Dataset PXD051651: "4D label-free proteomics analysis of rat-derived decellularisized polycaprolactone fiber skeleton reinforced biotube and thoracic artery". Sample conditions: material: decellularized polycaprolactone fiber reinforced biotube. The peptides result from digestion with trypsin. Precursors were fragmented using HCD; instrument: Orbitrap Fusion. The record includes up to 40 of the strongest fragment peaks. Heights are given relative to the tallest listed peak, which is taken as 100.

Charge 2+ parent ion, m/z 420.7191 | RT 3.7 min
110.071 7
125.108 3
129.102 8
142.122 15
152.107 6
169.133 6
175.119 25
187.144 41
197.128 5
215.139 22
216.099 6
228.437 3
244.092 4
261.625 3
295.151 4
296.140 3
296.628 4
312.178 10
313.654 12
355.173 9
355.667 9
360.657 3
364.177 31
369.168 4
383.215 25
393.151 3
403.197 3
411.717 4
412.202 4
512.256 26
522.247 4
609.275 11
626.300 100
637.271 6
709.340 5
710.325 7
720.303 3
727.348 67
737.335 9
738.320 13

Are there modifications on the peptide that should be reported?
The answer is no.

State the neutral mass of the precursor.
Take the m/z, subtract 1.00728, multiply what remains by 2, and you get 839.424 Da.

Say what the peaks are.
110.071: imm H; 175.119: y1; 187.144: a2; 197.128: b2-H2O; 215.139: b2; 216.099: internal-TN; 244.092: internal-NE; 295.151: y2-NH3; 312.178: y2; 313.654: y5^2; 355.173: y6-H2O^2; 355.667: y6-NH3^2; 364.177: y6^2; 383.215: y3; 411.717: precursor-H2O^2; 412.202: precursor-NH3^2; 512.256: y4; 609.275: y5-NH3; 626.300: y5; 709.340: y6-H2O; 710.325: y6-NH3; 727.348: y6

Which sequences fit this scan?
#1 LTNEAHR (prob. 99%)

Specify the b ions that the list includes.
b2.